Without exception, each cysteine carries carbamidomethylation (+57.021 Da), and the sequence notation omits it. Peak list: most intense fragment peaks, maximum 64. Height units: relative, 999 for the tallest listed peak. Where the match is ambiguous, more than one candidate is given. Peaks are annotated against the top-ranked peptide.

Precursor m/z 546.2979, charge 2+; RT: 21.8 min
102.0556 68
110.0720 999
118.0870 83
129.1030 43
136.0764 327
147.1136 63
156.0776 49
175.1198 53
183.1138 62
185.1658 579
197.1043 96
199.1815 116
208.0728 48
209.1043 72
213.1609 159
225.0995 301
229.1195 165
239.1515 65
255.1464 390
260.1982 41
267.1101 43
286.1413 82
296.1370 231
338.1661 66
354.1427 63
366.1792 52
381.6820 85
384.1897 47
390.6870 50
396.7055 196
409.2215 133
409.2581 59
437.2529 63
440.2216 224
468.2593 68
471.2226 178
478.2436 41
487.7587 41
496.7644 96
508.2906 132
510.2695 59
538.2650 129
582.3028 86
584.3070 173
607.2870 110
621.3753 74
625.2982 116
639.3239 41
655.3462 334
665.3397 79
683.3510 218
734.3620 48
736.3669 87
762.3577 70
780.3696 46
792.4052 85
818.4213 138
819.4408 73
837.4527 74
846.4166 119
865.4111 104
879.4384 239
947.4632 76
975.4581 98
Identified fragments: 118.0870 y1 +V | 255.1464 y2 +H | 384.1897 y3 +E | 471.2226 y4 +S | 584.3070 y5 +I | 655.3462 y6 +A | 792.4052 y7 +H | 396.7055 y7 2+ | 879.4384 y8 +S | 440.2216 y8 2+ | 496.7644 y9 2+ +I | 213.1609 b2 +VI | 437.2529 b4 +SH | 508.2906 b5 +A | 621.3753 b6 +I | 837.4527 b8 +SE | 487.7587 b9 2+ +H | 366.1792 y3-H2O | 819.4408 b8-H2O | 185.1658 a2 | 409.2581 a4 | 197.1043 int SH-CO | 209.1043 int HA | 225.0995 int SH | 267.1101 int EH | 296.1370 int SHA | 354.1427 int SEH | 409.2215 int ISHA | 102.0556 E immonium | 110.0720 H immonium
First choice: VISHAISEHV
ID confidence: secure
Modifications: none; Calculated monoisotopic mass: 1090.5771 Da; Mass error: +3.8 ppm; Intensity explained: 64%; Bond coverage: 9 of 9; Protein match: Carbamoyl-phosphate synthase [ammonia], mitochondrial (CPS1, P31327); Location: 1187-1196; Organism: Homo sapiens; Neutral mass: 1090.581 Da; Residues the ladder does not order: none

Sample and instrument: The biological source of the sample is Homo sapiens. The technique used to fragment the peptides was HCD.